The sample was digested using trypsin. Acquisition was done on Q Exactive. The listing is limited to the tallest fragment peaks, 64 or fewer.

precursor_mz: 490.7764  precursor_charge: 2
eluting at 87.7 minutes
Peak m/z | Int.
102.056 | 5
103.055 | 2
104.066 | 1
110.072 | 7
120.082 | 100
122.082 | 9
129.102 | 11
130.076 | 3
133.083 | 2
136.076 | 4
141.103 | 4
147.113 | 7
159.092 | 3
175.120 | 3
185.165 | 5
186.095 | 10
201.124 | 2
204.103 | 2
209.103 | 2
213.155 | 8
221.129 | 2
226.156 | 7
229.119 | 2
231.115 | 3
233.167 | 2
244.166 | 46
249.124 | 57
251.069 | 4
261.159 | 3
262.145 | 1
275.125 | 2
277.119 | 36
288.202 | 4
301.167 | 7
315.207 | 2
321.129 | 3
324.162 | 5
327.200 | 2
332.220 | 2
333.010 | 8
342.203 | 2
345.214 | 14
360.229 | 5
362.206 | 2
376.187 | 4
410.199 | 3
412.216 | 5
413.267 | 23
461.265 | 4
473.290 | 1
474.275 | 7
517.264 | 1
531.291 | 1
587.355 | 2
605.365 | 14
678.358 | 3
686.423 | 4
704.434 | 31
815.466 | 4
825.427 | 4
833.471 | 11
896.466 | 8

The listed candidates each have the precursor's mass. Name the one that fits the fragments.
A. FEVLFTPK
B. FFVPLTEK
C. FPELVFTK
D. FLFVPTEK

Choice A, FEVLFTPK. The matched b and y ions number 8 for A, 2 for B, 2 for C and 3 for D.

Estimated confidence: 99%
Identified fragments:
Imm-F 120.082
a2 249.124
y2 244.166
b2 277.119
y6 704.434
y3 345.214
y5 605.365
y1-H2O 129.102
y7 833.471
y4-H2O 474.275
y2-H2O 226.156
y1 147.113
Imm-E 102.056
internal VLF 360.229
y6-H2O 686.423
b3 376.187
y7-H2O 815.466
internal LF 261.159
y5-H2O 587.355
internal EV 229.119
internal EV-CO 201.124
y3-H2O 327.200
internal EVL 342.203
internal LFT 362.206
internal LF-CO 233.167
Apparently also in the isolation window: IWHHAFFNELR (3+, m/z 490.59): y1 175.120, y2 288.202, y4 531.291, y5 678.358, y6 825.427, y7 896.466